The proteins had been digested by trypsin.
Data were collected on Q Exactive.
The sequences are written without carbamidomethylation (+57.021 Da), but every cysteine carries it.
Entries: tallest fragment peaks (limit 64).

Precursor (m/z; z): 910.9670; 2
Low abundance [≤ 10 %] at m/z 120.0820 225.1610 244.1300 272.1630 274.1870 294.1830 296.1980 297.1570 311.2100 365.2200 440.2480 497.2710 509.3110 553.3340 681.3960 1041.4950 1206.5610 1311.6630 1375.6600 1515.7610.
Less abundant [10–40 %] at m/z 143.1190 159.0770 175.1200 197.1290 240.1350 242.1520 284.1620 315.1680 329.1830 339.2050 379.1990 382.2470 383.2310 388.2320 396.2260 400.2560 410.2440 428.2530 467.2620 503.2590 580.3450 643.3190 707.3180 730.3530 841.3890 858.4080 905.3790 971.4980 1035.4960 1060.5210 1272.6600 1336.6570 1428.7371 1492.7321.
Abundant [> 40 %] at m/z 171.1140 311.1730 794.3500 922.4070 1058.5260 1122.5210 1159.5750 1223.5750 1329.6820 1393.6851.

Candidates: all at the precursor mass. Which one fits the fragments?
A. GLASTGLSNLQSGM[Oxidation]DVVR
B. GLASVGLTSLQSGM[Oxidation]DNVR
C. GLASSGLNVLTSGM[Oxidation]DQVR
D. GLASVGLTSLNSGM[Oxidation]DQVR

Choice B (GLASVGLTSLQSGM[Oxidation]DNVR). For the b and y ions, the match counts are 6 for A, 16 for B, 6 for C and 13 for D.

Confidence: 0.99
Identified fragments: {"143.1190": "a2", "159.0770": "int(AS)", "171.1140": "b2", "175.1200": "y1", "242.1520": "b3", "244.1300": "int(SVG)", "272.1630": "int(LAS)", "274.1870": "y2", "311.1730": "b4-18", "315.1680": "int(ASVG)", "329.1830": "b4", "388.2320": "y3", "400.2560": "a5", "410.2440": "b5-18", "428.2530": "b5", "467.2620": "b6-18", "503.2590": "y4", "580.3450": "b7-18", "643.3190": "y6-64", "681.3960": "b8-18", "707.3180": "y6", "730.3530": "y7-64", "794.3500": "y7", "858.4080": "y8-64", "905.3790": "y8-17", "922.4070": "y8", "971.4980": "y9-64", "1035.4960": "y9", "1058.5260": "y10-64", "1122.5210": "y10", "1159.5750": "y11-64", "1223.5750": "y11", "1272.6600": "y12-64", "1329.6820": "y13-64", "1336.6570": "y12", "1375.6600": "y13-18", "1393.6851": "y13"}